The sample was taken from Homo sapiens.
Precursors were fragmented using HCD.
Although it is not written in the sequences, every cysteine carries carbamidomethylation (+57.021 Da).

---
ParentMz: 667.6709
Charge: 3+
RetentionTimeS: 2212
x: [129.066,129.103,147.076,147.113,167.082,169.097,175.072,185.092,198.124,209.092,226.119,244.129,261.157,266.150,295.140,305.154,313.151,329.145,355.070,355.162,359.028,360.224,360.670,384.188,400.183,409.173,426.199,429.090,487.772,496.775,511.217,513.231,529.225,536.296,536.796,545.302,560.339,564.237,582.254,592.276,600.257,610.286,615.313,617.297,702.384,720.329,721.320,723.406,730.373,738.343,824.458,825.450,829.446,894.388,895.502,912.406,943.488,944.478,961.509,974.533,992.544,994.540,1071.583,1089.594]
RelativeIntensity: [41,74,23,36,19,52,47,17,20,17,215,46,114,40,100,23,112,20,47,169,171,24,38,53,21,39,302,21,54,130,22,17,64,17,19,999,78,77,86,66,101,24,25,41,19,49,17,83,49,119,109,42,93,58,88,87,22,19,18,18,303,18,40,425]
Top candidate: SSPQEAPSQPPATYSLVNK (prob. 99%)
Error: +2.9 ppm
Bond coverage: 12 of 18
Order taken from the database: P3-Q4, P7-Q9, P11-A12, S15-L16
Peak identities: y1 (147.11); y2 (261.16); y3 (360.22); y5 (560.34); y6 (723.41); y7 (824.46); y9 (992.54); y9++ (496.78); y10 (1089.59); y10++ (545.30); b2 (175.07); b4 (400.18); b5 (529.23); b6 (600.26); b9 (912.41); y1-H2O (129.10); y9-H2O (974.53); y9-H2O++ (487.77); y10-H2O (1071.58); y10-H2O++ (536.30); b5-H2O (511.22); b6-H2O (582.25); b9-H2O (894.39); a2 (147.08); a3 (244.13); int(SP-H2O) (167.08); int(AP) (169.10); int(SP) (185.09); int(PQ-CO) (198.12); int(PQ) (226.12); int(PPA) (266.15); int(SPQ-H2O) (295.14); int(SPQ) (313.15); int(QEA) (329.15); int(PQE) (355.16); int(APSQ) (384.19); int(PQEA) (426.20); int(PQEAPS) (610.29); int(PPATYS) (617.30); y10-H2O++ isotope (536.80)